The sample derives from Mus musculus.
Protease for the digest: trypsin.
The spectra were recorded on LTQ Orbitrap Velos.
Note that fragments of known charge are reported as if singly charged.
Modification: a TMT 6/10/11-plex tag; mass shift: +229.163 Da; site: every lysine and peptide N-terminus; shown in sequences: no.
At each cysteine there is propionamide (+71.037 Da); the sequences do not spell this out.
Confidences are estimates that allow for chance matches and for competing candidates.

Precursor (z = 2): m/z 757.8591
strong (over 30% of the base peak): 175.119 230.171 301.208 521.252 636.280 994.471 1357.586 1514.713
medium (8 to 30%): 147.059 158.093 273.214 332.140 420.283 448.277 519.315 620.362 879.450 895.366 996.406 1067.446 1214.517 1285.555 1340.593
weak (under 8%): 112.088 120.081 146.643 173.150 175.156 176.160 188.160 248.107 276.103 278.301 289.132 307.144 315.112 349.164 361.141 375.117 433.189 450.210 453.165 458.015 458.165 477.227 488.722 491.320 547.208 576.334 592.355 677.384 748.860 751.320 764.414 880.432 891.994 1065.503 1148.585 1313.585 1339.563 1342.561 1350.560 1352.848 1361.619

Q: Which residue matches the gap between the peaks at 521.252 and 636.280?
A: They sit 115.028 apart, and that matches aspartate (D) (residue mass 115.027).

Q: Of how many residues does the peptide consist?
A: It has 12 residues.

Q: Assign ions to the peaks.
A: y1 +R 175.119 | y2 +C 349.164 | y3 +T 450.210 | y4 +A 521.252 | y5 +D 636.280 | y8 +GSD 895.366 | y9 +T 996.406 | y10 +A 1067.446 | y11 +F 1214.517 | b1 +A 301.208 | b2 +F 448.277 | b3 +A 519.315 | b4 +T 620.362 | b5 +G 677.384 | b6 +S 764.414 | b7 +D 879.450 | b8 +D 994.471 | b9 +A 1065.503 | b11 +TC 1340.593 | y1-NH3 158.093 | y2-NH3 332.140 | y3-NH3 433.189 | a1 273.214 | a2 420.283 | a3 491.320 | parent-H2O²⁺ 748.860 | parent 1514.713 | int TC-CO 248.107 | int TC 276.103 | int GSDD 375.117 | imm R-NH3 112.088 | imm F 120.081 | cleaved tag 230.171

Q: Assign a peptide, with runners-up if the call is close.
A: AFATGSDDATCR
How sure: 99%